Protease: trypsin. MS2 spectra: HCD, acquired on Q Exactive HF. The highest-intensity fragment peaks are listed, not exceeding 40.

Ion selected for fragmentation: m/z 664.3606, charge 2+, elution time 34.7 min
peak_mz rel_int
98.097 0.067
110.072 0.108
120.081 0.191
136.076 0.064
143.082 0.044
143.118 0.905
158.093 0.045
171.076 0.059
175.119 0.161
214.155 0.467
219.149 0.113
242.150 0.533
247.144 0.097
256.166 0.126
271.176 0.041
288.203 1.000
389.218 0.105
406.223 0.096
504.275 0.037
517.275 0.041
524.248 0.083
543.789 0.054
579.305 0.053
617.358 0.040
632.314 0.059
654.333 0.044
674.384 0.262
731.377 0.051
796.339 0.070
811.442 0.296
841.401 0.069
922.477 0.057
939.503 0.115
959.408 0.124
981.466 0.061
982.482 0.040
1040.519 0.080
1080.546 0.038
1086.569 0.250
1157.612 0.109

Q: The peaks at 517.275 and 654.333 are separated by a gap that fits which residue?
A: Spacing 137.058 -> histidine (H), residue mass 137.059.

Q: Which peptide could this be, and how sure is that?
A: [+57.0215]-IAFQHGITDLR
P(correct): 85%

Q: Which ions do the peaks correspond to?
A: 110.07 = imm H, 120.08 = imm F, 143.12 = a(1), 158.09 = y(1)-NH3, 175.12 = y(1), 214.16 = a(2), 242.15 = b(2), 271.18 = y(2)-NH3, 288.20 = y(2), 389.22 = b(3), 406.22 = y(7)^2+, 504.28 = y(4), 517.28 = b(4), 543.79 = y(9)^2+, 579.31 = y(10)^2+, 617.36 = y(5), 654.33 = b(5), 674.38 = y(6), 811.44 = y(7), 922.48 = y(8)-NH3, 939.50 = y(8), 1040.52 = b(9), 1086.57 = y(9), 1157.61 = y(10)

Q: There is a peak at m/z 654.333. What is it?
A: For m/z 654.333, the assignment is b(5): the first 5 residues (IAFQH), charge 1+.

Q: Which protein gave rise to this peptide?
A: Myosin-binding protein C, cardiac-type (A0A8D1JYK6), residues 404 to 414 (shared; other genes: 26).

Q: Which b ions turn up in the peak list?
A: b2, b3, b4, b5 and b9.